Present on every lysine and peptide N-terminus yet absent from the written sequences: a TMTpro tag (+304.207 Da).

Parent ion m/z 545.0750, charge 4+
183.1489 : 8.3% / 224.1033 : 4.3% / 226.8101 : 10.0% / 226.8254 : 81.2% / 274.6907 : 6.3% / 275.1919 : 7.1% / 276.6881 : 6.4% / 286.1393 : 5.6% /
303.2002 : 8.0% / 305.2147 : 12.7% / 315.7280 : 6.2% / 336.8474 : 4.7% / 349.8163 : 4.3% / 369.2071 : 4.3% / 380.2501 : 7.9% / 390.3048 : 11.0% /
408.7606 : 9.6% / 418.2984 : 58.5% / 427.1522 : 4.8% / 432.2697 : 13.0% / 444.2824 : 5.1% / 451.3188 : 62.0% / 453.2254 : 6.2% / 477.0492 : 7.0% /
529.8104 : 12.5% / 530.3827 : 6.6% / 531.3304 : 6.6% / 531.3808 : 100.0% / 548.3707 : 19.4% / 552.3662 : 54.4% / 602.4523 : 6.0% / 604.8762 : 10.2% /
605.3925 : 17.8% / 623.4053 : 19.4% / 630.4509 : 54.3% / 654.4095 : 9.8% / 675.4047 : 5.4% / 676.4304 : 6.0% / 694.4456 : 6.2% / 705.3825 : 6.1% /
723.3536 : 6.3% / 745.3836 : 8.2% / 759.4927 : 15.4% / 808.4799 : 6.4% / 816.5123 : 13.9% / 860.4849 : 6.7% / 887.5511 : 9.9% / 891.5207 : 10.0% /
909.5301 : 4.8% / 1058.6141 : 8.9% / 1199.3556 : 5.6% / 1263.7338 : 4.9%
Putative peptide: IIVEGANGPITNAATK (99%)
Mods: only the fixed ones
Monoisotopic mass: 2176.2713 Da
Backbone bonds with an ion: 13 of 15
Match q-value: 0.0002
Protein: Glutamate dehydrogenase (Bd0717, Q6MPX2)
Residues: 318-333
Observed mass: 2176.271 Da
Stretches of unproven order: N7-G8, P9-I10
What each peak is: b2 531.3808, y1 451.3188, b1 418.2984, y2 552.3662, b3 630.4509, y3 623.4053, y3-H2O 605.3925, b4 759.4927, b5 816.5123, cleaved tag 305.2147, a1 390.3048, y6-H2O 891.5207, b6 887.5511, b8 1058.6141, y3-H2O++ 303.2002, y2++ 276.6881, y5 808.4799, y4 694.4456, a3 602.4523, y4-H2O 676.4304, int. VEG 286.1393, y6 909.5301

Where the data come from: The sample analysed here came from Bdellovibrio bacteriovorus HD100. Sample details: strain: HD100 and K-12 MG1655; material: cell pellet; genotype: wild type; medium: Ca/HEPES buffer. The proteins underwent trypsin digestion. MS used: Orbitrap Fusion Lumos.